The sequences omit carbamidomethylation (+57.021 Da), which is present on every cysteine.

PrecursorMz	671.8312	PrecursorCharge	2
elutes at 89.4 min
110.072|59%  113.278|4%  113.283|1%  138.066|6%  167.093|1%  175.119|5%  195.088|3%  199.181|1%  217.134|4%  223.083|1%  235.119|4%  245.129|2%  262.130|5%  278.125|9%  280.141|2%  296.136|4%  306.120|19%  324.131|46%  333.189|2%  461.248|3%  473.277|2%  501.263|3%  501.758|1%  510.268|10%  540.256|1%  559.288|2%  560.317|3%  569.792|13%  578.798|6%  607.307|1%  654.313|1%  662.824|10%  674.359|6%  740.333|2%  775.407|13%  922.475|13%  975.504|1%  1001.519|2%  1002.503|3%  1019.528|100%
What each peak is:
y1 +R	175.119
y3 +SA	333.189
y4 +Q	461.248
y5 +V	560.317
y6 +N	674.359
y7 +T	775.407
y8 +F	922.475
y9 +P	1019.528
y9^2	510.268
y10^2 +H	578.798
y11^2 +G	607.307
b3 +EGH	324.131
y9-18	1001.519
y9-17	1002.503
y9-18^2	501.263
y9-17^2	501.758
y10-18^2	569.792
b3-18	306.120
a3	296.136
precursor-18^2	662.824
internal GH-28	167.093
internal GH	195.088
internal PF-28	217.134
internal HP	235.119
internal PF	245.129
internal PFTNV	559.288
H immonium	110.072
Interpretation: EGHPFTNVQSAR
Estimated probability: 0.99
Theoretical neutral mass: 1341.6426 Da | Error: +3.9 ppm | Protein match: Lcl C-terminal domain-containing protein (NITINOP_0132, A0A0S4KRZ4) | Position in protein: 126-137 | Organism: Candidatus Nitrospira | Measured neutral mass: 1341.648 Da

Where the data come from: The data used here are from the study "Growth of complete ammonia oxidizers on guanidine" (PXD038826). Taxon: Candidatus Nitrospira inopinata. Proteins were subjected to digestion with trypsin. Instrument used: Q Exactive HF. Fragmentation used: HCD.